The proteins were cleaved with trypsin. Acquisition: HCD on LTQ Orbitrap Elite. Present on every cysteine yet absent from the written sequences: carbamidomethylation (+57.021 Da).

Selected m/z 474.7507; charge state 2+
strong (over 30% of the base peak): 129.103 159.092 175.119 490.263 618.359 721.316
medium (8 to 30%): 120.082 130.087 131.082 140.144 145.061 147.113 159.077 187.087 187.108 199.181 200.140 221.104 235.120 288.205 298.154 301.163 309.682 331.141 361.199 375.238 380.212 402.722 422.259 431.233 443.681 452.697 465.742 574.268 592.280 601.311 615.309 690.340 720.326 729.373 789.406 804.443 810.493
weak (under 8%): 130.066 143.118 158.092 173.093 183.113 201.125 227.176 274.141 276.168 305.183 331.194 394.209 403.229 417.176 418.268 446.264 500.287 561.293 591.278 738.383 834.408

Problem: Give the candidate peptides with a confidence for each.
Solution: SGWKDTVR (confident)

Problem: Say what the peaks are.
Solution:
ion	m/z
y1	175.119
y3	375.238
y4	490.263
y5	618.359
y5++	309.682
y6	804.443
y6++	402.722
y7++	431.233
b2	145.061
b3	331.141
b5	574.268
y1-NH3	158.092
y6-NH3++	394.209
parent-H2O++	465.742
int TV-H2O	183.113
int TV	201.125
imm. W	159.092